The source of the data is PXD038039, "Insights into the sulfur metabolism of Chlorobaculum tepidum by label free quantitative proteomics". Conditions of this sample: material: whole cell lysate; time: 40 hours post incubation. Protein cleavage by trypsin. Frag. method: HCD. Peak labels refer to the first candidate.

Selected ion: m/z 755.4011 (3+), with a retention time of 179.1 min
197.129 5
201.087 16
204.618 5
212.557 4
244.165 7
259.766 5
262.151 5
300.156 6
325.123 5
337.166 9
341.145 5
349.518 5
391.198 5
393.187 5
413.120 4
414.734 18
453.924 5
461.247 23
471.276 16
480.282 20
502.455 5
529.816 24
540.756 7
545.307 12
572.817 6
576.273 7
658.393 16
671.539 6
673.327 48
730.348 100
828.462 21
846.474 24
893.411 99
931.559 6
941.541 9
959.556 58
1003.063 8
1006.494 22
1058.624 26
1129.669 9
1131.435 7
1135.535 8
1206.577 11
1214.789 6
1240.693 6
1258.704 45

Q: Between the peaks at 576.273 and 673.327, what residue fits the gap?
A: Taking the difference yields 97.054, in agreement with proline (P), residue mass 97.053.

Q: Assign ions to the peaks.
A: 197.13 [PV internal], 201.09 [AE internal], 262.15 [y2], 300.16 [VAE internal], 337.17 [y6++], 341.15 [PDQ internal], 461.25 [y4], 545.31 [b6], 576.27 [y5], 658.39 [b7], 673.33 [y6], 730.35 [y7], 828.46 [b9-H2O], 846.47 [b9], 893.41 [y8], 931.56 [a10], 941.54 [b10-H2O], 959.56 [b10], 1006.49 [y9], 1058.62 [b11], 1129.67 [b12], 1135.54 [y10], 1206.58 [y11], 1240.69 [b13-H2O], 1258.70 [b13]

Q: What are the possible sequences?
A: PPGPPVLSTIVAEIYGPDQASR
Confidence: 0.99

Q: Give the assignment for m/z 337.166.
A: m/z 337.166 is labelled y6++, which refers to the last 6 residues (PDQASR), charge 2+.

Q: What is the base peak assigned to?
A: m/z 730.348 represents y7, namely the last 7 residues (GPDQASR), charge 1+.

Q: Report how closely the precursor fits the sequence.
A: -1.5 ppm, based on a calculated m/z of 755.4022.